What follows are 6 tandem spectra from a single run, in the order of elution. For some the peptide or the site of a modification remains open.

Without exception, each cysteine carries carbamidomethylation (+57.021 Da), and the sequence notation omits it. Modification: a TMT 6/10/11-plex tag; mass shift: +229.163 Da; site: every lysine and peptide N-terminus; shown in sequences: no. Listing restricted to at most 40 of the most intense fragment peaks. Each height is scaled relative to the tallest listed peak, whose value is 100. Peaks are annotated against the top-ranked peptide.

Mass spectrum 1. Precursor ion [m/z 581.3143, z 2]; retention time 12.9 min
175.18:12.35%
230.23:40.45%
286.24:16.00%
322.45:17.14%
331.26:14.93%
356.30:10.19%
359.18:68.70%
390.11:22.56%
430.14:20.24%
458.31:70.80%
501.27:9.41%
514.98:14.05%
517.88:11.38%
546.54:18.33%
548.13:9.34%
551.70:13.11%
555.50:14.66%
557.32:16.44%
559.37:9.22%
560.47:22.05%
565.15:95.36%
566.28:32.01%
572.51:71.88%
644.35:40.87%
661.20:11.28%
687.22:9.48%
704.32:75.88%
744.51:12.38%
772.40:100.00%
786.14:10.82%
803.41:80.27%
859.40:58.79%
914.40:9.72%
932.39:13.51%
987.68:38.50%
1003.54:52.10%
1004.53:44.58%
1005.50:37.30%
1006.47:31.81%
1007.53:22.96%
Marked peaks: y1 +R (175.18), y3 +SQ (390.11), y5 +WQ (704.32), y6 +V (803.41), b1 +E (359.18), b2 +V (458.31), b3 +W (644.35), b4 +Q (772.40), b5 +S (859.40), y4-NH3 (501.27), y5-NH3 (687.22), a1 (331.26), a2 (430.14), prec-H2O^2 (572.51)
Candidate: EVWQSQR
Estimated probability: 99%
Modifications: only the fixed ones
Share of listed intensity explained: 51%
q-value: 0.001
Species: Mus musculus

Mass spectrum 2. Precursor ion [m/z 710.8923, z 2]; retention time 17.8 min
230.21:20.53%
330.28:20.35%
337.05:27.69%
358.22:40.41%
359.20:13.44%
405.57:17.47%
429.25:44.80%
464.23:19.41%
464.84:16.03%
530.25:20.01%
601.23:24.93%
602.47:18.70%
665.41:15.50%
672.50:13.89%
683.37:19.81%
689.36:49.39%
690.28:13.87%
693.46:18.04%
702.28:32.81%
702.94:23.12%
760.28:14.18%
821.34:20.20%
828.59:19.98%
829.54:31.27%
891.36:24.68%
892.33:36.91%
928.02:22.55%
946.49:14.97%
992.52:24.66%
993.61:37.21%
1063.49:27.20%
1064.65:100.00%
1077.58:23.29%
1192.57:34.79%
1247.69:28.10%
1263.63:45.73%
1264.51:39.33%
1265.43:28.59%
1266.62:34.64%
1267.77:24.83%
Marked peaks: y9 (891.36), y10 +T (992.52), y11 +A (1063.49), b1 +Q (358.22), b2 +A (429.25), b3 +T (530.25), b4 +A (601.23), b5 +A (672.50), a1 (330.28), prec-H2O^2 (702.28), b1 13C (359.20)
Candidate: QATAASSVMVAR
Estimated probability: 90%
Modifications: only the fixed ones
Share of listed intensity explained: 26%
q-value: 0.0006

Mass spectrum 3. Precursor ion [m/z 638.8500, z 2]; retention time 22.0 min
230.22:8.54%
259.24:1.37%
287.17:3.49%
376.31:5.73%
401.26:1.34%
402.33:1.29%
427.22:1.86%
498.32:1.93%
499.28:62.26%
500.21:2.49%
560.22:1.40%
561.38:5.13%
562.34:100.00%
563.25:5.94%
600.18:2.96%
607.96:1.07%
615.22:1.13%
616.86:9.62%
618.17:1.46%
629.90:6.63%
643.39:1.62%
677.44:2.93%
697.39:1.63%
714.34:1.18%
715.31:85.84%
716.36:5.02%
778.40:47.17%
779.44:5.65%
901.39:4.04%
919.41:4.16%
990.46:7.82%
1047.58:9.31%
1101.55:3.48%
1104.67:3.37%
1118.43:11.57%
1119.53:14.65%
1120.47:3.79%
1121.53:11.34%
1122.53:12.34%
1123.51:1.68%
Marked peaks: y1 +K (376.31), y2 +W (562.34), y3 +D (677.44), y4 +T (778.40), y6 +PD (990.46), b1 +G (287.17), b3 +PD (499.28), b4 +T (600.18), b5 +D (715.31), b6 +W (901.39), prec-H2O^2 (629.90), b3 13C (500.21), y2 13C (563.25), b5 13C (716.36), y4 13C (779.44)
Candidate: GPDTDWK
Estimated probability: 99%
Modifications: only the fixed ones
Share of listed intensity explained: 75%
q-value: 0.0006
Species: Mus musculus

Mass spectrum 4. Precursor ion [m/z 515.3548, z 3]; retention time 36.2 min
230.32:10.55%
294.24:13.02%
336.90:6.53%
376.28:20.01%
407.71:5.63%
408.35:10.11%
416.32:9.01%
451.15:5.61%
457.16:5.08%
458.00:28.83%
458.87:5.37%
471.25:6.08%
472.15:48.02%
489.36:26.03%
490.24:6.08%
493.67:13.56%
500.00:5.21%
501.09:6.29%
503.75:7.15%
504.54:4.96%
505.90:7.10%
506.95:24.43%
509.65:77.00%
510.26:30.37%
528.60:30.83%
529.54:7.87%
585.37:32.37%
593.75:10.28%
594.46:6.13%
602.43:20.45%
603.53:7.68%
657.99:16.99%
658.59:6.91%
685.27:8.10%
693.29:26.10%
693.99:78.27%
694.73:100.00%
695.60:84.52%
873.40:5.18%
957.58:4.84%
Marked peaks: y1 +K (376.28), y2 +L (489.36), y3 +L (602.43), y6 +LNQ (957.58), b1^2 +K (294.24), b3^2 +LN (407.71), b4^2 +Q (472.15), b5^2 +L (528.60), b6^2 +L (585.37), prec-H2O^3 (509.65), y2 13C (490.24), y3 13C (603.53)
Candidate: KLNQLLK
Estimated probability: 35%
Also possible: KLNQILK, 35%; KNLQLLK, 20%

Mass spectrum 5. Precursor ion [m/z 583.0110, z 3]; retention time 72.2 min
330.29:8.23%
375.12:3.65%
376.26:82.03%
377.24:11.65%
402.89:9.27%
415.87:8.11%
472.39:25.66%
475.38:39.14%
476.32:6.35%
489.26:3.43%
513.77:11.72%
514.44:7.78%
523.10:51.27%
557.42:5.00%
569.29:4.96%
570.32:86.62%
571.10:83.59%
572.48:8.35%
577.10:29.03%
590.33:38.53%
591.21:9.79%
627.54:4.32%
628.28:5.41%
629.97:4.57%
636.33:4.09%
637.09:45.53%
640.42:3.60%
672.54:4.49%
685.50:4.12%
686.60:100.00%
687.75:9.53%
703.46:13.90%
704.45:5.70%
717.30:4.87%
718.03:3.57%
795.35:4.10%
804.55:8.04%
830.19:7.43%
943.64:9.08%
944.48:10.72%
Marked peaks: y1 +K (376.26), y2 +V (475.38), y3 +D (590.33), y4 +L (703.46), y5 +T (804.55), y5^2 (402.89), b4 (717.30), b5^2 +L (415.87), b6 +L (943.64), b7^2 +T (523.10), b9^2 +LD (637.09), b10^2 +V (686.60), y4-H2O (685.50), b7-H2O^2 (513.77), b8-H2O^2 (570.32), b6^2 or b2 (472.39), prec-H2O^3 (577.10), y1 13C (377.24), y2 13C (476.32), y3 13C (591.21), y4 13C (704.45)
Candidate: NQMNLLTLDVK
Estimated probability: 99%
Modifications: only the fixed ones
Share of listed intensity explained: 76%
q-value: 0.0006

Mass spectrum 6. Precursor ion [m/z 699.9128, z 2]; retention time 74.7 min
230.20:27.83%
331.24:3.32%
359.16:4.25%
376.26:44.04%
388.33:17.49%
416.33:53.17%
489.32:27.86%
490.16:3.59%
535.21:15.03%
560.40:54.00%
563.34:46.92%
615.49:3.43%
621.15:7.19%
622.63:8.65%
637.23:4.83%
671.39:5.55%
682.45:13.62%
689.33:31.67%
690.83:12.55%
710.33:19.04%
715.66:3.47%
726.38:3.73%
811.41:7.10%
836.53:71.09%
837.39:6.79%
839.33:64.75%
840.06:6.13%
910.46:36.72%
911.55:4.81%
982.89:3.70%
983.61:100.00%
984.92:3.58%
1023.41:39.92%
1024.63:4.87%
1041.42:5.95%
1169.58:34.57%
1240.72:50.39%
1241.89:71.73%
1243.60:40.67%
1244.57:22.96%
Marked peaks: y1 +K (376.26), y2 +L (489.32), y3 +A (560.40), y4 +E (689.33), y5 +F (836.53), y6 +F (983.61), b1 +W (416.33), b2 +F (563.34), b3 +F (710.33), b4 +E (839.33), b5 +A (910.46), b6 +L (1023.41), y1-NH3 (359.16), y4-H2O (671.39), a1 (388.33), a2 (535.21), a3 (682.45), a4 (811.41), prec-H2O^2 (690.83), y2 13C (490.16), y5 13C (837.39), b5 13C (911.55)
Candidate: WFFEALK
Estimated probability: 99%
Modifications: only the fixed ones
Share of listed intensity explained: 69%
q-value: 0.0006

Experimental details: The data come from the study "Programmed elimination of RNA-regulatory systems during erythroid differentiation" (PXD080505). Species listed for the study: Homo sapiens and Mus musculus. Sample conditions: material: sorted blood reticulocytes; method: TMT multiplexed, SPS-MS3 with FAIMS; fraction: BPRP fraction 01. Digested with trypsin. These are CID spectra. Fragment m/z values are accurate only to about 0.5.